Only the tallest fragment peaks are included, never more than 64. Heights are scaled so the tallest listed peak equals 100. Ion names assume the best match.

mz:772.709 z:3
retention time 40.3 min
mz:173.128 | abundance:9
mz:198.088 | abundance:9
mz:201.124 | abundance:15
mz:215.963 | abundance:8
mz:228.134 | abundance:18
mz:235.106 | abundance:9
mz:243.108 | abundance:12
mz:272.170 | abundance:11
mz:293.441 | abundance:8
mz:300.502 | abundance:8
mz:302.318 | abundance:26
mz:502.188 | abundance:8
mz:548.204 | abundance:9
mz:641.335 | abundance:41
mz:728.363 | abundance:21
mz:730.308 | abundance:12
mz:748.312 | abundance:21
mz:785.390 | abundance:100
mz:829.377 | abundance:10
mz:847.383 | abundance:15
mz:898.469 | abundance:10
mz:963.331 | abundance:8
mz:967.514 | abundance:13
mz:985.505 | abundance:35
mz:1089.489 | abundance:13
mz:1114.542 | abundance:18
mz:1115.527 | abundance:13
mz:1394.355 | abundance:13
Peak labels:
- y_2, 272.170
- y_6, 641.335
- y_7, 728.363
- y_8, 785.390
- y_9, 898.469
- y_10, 985.505
- y_11, 1114.542
- b_2, 201.124
- b_7, 748.312
- b_8, 847.383
- b_10, 1089.489
- b_7-H2O, 730.308
- b_8-H2O, 829.377
- a_2, 173.128
- internal-VQ, 228.134
- internal-QN, 243.108
Likeliest peptide: VTEGM(+15.99)DVVQNIESLGSPNGTPR
Certainty: 0.99
PTMs: oxidation on M5; Calculated monoisotopic mass: 2315.1063 Da; Bond coverage: 11 of 21; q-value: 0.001; Protein match: Peptidyl-prolyl cis-trans isomerase (G6F51_005332, A0A0S1TLZ7); Species: Rhizopus oryzae; Neutral mass: 2315.105 Da; Residues whose order the peaks leave open: V1-T2, E3-V7, Q9-N10, P17-T20, P21-R22

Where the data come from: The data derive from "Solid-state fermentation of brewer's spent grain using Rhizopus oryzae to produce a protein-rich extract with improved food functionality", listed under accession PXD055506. Species listed for the study: Hordeum vulgare and Rhizopus arrhizus. Conditions of this sample: treatment: solid-state fermentation with Rhizopus oryzae; material: brewer's spent grain. Protein cleavage by trypsin. How were the spectra acquired? On Q Exactive HF, using HCD.